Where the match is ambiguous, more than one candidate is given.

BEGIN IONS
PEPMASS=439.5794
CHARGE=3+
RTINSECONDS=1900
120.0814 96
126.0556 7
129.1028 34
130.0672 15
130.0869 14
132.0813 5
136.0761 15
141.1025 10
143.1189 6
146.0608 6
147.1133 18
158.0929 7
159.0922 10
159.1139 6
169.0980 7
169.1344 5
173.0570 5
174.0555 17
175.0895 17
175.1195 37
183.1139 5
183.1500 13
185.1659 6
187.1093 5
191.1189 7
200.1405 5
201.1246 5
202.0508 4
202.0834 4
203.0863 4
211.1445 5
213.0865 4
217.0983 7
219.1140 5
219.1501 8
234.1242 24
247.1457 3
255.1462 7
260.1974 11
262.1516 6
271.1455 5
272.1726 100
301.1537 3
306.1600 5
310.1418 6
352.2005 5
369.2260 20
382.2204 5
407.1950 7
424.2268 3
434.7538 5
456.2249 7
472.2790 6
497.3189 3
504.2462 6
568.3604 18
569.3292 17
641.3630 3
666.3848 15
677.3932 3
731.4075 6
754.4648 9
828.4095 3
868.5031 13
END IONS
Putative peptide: MAFVNSVAKPPR
Match confidence: 0.99
Modifications: none; Precursor mass error: +7.0 ppm; Share of listed intensity explained: 53%; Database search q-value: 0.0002; Protein's organism: Homo sapiens; Neutral mass: 1315.716 Da
Interpreted peaks:
m/z 120.08: imm(F)
m/z 158.09: y1-NH3
m/z 159.11: int. SV-CO
m/z 169.10: int. SV-H2O
m/z 175.09: a2
m/z 175.12: y1
m/z 187.11: int. SV
m/z 191.12: int. AF-CO
m/z 200.14: int. AK
m/z 202.08: int. NS
m/z 203.09: b2
m/z 219.11: int. AF
m/z 219.15: int. FV-CO
m/z 247.15: int. FV
m/z 255.15: y2-NH3
m/z 272.17: y2
m/z 301.15: int. VNS
m/z 352.20: y3-NH3
m/z 369.23: y3
m/z 434.75: y8++
m/z 497.32: y4
m/z 568.36: y5
m/z 754.46: y7
m/z 868.50: y8

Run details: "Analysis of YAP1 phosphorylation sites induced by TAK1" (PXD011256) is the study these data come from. The sample was taken from Homo sapiens. Conditions of this sample: strain: HEK293T; material: cells; genotype: Flag-YAP with HA-TAK1 overexpression; extract: anti-Flag immunoprecipitate (YAP). Proteins were cut into peptides with trypsin. Peptides were fragmented with HCD and the spectra were recorded on LTQ Orbitrap Elite.